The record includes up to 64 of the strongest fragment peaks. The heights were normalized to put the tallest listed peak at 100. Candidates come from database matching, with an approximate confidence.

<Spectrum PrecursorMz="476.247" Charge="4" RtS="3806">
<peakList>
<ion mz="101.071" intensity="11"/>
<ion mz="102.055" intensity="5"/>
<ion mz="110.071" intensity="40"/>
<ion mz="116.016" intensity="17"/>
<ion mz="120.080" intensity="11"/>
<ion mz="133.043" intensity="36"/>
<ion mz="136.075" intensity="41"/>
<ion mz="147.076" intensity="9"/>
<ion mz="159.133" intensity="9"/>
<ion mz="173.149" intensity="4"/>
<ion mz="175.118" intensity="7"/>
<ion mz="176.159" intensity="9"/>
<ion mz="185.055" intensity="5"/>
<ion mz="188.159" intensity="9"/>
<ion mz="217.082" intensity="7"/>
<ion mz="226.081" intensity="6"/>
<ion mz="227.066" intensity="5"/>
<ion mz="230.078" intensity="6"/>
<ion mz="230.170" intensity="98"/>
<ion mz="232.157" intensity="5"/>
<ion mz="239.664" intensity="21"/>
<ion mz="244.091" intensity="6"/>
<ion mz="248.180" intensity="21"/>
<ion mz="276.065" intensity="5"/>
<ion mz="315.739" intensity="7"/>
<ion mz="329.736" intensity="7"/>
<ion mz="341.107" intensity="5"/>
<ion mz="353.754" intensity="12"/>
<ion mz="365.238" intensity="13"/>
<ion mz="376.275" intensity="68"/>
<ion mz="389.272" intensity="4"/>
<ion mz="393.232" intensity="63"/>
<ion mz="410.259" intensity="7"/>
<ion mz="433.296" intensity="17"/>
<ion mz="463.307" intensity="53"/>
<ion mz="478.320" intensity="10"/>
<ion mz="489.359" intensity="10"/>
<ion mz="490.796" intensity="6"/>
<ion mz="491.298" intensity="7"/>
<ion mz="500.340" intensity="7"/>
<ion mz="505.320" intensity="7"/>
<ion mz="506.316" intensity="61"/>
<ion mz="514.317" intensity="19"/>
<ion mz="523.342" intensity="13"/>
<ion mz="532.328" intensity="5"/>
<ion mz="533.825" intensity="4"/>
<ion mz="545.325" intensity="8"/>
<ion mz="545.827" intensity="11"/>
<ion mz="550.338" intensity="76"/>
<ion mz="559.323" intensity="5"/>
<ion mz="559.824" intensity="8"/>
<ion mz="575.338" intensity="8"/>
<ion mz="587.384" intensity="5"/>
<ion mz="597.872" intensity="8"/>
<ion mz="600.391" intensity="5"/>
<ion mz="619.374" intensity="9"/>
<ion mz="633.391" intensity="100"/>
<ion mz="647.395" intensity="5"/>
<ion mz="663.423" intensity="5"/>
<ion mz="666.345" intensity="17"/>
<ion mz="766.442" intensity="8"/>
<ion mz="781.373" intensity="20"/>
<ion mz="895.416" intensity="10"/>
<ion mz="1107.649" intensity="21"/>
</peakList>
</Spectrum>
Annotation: 376.275 [y1], 463.307 [y2], 232.157 [y2²⁺], 550.338 [y3], 663.423 [y4], 393.232 [b1], 506.316 [b2], 666.345 [b3], 781.373 [b4], 895.416 [b5], 532.328 [y3-H2O], 365.238 [a1], 478.320 [a2], 101.071 [Q immonium], 133.043 [C(cam) immonium], 136.075 [Y immonium], 230.170 [tag ion]
Best candidate: [+229.1629]-YIC[+57.0215]DNQDTISSK[+229.1629]
Est. probability: 0.99
Intensity explained: 53%; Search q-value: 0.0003; Protein: Albumin (ALB, P02769); Species: Bos taurus; Precursor neutral mass: 1900.959 Da

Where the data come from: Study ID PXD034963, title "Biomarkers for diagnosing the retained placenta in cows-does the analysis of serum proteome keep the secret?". Organism(s): Bos taurus. The study asked whether the serum proteome of dairy cows reveals biomarkers of retained placenta. Serum collected 12-24 h after calving from 9 cows with retained placenta and 6 with physiologic puerperium was compared by TMT-labelled LC-MS/MS, with each run holding five samples plus a pooled internal standard. The sample: material: serum; time: 12-24 h after calving; mixed groups: retained placenta and physiologic puerperium samples plus pooled internal standard. The protease here was trypsin. Instrument for these spectra: Q Exactive.